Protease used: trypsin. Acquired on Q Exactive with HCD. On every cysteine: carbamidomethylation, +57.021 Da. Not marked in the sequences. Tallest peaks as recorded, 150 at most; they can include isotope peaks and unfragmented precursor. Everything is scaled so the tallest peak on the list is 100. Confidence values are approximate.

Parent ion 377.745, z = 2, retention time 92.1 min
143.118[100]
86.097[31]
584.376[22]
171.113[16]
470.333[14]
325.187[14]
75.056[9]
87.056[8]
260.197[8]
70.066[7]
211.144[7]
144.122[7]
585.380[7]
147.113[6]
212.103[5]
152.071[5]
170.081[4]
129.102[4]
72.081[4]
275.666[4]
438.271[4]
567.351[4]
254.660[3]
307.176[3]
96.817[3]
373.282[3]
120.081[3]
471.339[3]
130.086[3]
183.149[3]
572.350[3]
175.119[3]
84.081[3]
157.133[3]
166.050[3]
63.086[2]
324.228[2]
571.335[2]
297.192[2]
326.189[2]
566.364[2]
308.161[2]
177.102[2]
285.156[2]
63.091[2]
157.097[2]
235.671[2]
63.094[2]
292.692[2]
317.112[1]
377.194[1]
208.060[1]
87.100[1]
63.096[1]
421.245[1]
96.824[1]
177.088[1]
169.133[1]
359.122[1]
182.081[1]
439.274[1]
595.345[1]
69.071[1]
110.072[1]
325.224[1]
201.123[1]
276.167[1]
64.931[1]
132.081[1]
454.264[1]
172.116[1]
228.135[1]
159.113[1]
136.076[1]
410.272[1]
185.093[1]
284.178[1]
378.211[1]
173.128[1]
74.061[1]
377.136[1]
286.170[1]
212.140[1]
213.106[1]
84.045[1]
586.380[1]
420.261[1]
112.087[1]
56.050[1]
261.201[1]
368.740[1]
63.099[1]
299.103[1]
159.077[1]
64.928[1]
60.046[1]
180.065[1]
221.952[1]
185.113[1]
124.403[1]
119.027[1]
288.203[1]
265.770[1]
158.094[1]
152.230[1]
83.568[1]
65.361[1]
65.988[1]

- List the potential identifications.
  GINPLIK [0.99]

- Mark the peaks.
  70.07 is Imm-P, 84.08 is Imm-K-NH3, 86.10 is Imm-L/I, 87.06 is Imm-N, 87.10 is Imm-L/I iso1, 129.10 is y1-H2O, 130.09 is y1-NH3, 143.12 is a2, 144.12 is a2 iso1, 147.11 is y1, 171.11 is b2, 172.12 is b2 iso1, 183.15 is internal PL-CO, 211.14 is internal PL, 212.10 is internal NP, 213.11 is internal NP iso1, 228.14 is internal IN, 235.67 is y4++, 260.20 is y2, 261.20 is y2 iso1, 284.18 is y5-NH3++, 285.16 is b3, 292.69 is y5++, 324.23 is internal PLI, 325.19 is internal INP, 326.19 is internal INP iso1, 368.74 is p-H2O++, 373.28 is y3, 438.27 is internal INPL, 439.27 is internal INPL iso1, 470.33 is y4, 471.34 is y4 iso1, 567.35 is y5-NH3, 584.38 is y5, 585.38 is y5 iso1, 586.38 is y5 iso2

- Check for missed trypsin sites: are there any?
  Missed cleavages: none.